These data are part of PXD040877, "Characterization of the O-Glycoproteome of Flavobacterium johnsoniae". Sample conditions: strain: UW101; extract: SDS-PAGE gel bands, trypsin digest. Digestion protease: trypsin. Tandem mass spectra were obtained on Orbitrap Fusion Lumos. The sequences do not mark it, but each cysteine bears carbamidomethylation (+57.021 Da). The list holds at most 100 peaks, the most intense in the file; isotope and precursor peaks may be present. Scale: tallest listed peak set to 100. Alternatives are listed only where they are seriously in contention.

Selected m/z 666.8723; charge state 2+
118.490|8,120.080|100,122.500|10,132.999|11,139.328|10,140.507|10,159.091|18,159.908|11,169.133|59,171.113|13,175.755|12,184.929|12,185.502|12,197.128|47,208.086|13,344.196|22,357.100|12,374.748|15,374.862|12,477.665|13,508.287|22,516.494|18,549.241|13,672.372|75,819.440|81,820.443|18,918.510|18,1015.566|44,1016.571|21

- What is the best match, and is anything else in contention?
  LGFPVFPLEWK, probability 0.99

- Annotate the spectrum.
  672.372  y5
819.440  y6
918.510  y7
1015.566  y8
508.287  y8 2+
171.113  b2
169.133  int PV-CO
197.128  int PV
344.196  int FPV
120.080  imm F
159.091  imm W
820.443  y6 isotope
1016.571  y8 isotope

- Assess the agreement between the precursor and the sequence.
  Since the calculated m/z is 666.8712, the error works out to +1.7 ppm.

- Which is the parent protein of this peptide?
  Glutamate--tRNA ligase (gltX, A5FL73), residues 269 to 279.